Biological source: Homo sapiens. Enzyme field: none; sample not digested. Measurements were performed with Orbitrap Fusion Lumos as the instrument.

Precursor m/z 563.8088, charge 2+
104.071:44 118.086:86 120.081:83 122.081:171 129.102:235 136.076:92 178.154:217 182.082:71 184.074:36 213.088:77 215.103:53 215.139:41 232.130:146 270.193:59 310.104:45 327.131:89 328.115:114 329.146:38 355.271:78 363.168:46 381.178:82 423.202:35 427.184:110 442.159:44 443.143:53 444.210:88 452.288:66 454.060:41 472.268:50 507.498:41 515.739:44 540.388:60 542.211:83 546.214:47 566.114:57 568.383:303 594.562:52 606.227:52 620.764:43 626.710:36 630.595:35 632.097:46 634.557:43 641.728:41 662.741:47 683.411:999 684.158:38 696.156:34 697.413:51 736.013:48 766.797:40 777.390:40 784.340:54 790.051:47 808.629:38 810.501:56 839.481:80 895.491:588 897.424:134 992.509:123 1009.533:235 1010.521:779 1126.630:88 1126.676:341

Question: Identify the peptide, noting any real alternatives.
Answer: KLLNVDPDNV, probability 99%

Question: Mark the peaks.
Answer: 118.086 -> y1+, 213.088 -> int DP, 215.103 -> y2-NH3+, 232.130 -> y2+, 327.131 -> int PDN, 328.115 -> int DPD, 329.146 -> y3-H2O+, 355.271 -> b3+, 427.184 -> y4-NH3+, 442.159 -> int DPDN, 444.210 -> y4+, 452.288 -> b4-NH3+, 540.388 -> a5+, 542.211 -> y5-NH3+, 568.383 -> b5+, 683.411 -> b6+, 895.491 -> b8+, 992.509 -> b9-NH3+, 1009.533 -> b9+

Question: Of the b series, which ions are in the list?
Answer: b3, b5, b6, b8 and b9.

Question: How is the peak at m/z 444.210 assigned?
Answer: Peak at m/z 444.210, assigned y4+: the last 4 residues (PDNV), charge 1+.

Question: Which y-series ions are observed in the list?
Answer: y1, y2 and y4.

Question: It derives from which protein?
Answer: Growth arrest and DNA damage-inducible protein GADD45 alpha (GADD45A, P24522), residues 45 to 54.